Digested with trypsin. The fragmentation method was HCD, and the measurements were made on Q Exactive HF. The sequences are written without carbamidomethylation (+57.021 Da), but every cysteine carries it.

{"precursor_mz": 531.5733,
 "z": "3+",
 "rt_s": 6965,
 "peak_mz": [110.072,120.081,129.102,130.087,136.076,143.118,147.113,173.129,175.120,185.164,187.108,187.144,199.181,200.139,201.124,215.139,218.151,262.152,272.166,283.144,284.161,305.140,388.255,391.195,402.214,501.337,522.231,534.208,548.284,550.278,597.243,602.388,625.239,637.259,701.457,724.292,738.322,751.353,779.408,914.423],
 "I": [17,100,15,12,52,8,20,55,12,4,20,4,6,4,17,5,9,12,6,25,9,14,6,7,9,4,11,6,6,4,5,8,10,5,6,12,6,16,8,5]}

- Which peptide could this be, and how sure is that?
  EDFNHLISDMESR (firm, 99%)

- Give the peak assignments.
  {"immonium H": 110.072, "immonium F": 120.081, "y1": 175.120, "y2": 262.152, "y3": 391.195, "y4": 522.231, "b5-H2O": 625.239, "y5": 637.259, "y6": 724.292, "b6-H2O": 738.322}

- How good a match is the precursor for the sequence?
  The calculated m/z is 531.5718, so the error is +2.8 ppm.